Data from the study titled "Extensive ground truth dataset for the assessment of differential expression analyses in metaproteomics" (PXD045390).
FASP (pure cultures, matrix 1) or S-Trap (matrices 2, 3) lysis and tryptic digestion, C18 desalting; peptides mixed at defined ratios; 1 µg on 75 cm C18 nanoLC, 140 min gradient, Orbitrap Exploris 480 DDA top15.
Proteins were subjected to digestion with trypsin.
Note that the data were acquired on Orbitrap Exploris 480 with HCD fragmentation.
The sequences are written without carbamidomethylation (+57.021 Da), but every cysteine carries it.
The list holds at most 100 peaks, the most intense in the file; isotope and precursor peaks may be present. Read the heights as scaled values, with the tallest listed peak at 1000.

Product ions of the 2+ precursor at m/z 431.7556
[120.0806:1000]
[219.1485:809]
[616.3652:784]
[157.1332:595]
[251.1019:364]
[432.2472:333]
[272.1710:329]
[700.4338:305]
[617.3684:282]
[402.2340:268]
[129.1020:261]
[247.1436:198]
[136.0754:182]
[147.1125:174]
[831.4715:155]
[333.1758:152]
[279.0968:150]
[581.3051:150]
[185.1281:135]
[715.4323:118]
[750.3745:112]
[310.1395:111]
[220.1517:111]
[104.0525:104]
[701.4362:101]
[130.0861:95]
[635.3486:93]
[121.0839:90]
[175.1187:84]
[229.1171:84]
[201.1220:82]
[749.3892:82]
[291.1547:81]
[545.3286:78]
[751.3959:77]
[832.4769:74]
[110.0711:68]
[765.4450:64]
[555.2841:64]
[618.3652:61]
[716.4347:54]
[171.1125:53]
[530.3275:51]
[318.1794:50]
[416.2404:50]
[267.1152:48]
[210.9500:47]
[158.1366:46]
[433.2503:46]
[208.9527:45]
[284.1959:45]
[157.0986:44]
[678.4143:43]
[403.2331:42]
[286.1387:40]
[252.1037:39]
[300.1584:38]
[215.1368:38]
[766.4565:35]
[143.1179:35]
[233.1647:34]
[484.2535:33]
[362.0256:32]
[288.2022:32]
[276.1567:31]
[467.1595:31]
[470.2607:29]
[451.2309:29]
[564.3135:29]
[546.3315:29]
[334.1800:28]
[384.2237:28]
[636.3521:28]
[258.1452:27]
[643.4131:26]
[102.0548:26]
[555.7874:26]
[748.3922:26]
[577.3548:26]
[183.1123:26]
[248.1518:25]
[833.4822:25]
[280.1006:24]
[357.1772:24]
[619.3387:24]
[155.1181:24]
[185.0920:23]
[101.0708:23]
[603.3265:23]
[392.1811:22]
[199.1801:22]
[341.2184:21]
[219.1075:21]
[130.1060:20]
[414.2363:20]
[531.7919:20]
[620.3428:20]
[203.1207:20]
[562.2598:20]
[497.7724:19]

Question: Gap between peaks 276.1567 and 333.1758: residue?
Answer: The distance between the peaks is 57.0191, which fits the residue mass of glycine (G), 57.0215.

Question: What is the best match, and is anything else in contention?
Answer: FVAIVGEK [0.99]

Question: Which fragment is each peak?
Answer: imm(E) 102.0548; imm(F) 120.0806; imm(F) isotope 121.0839; y1-H2O+ 129.1020; y1-NH3+ 130.0861; y1-H2O+ isotope 130.1060; y1+ 147.1125; a2+ 219.1485; a2+ isotope 220.1517; b2+ 247.1436; y2-H2O+ 258.1452; y2+ 276.1567; internal VAI 284.1959; internal VGE 286.1387; b3+ 318.1794; y3+ 333.1758; y3+ isotope 334.1800; internal AIVG 341.2184; y4-H2O+ 414.2363; b5+ 530.3275; y5+ 545.3286; y5+ isotope 546.3315; y6+ 616.3652; y6+ isotope 617.3684; y7+ 715.4323; y7+ isotope 716.4347
Probable co-eluting peptide: ALDYMGLKPGTK (3+, m/z 431.90): b2+ 185.1281; y4+ 402.2340; y6+ 643.4131; y7+ 700.4338; y8+ 831.4715